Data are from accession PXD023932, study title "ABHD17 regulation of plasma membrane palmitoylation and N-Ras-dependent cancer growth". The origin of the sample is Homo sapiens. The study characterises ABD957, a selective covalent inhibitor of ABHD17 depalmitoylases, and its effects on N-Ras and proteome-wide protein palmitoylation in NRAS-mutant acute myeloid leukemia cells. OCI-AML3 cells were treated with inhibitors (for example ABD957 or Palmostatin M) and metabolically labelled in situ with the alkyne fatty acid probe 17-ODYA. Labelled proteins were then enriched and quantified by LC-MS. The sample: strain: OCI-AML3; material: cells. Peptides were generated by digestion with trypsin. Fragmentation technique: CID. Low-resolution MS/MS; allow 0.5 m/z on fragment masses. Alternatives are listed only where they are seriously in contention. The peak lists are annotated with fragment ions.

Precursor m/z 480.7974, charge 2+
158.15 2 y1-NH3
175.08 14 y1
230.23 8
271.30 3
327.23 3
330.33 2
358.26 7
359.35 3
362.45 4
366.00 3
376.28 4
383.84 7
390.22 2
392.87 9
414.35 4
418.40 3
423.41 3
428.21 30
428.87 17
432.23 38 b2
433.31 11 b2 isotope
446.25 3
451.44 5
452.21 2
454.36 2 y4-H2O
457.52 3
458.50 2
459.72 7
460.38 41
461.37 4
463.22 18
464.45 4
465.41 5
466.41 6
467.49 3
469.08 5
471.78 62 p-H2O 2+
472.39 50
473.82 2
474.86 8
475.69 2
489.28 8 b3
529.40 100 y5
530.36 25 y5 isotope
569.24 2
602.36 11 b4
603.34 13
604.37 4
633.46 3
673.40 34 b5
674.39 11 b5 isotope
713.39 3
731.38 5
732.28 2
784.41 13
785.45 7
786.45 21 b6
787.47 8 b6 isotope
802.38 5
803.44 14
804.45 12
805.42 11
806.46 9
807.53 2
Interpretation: (tmt)-MAGIAIR
Certainty: 90%
Taxon: Homo sapiens | Neutral mass: 959.580 Da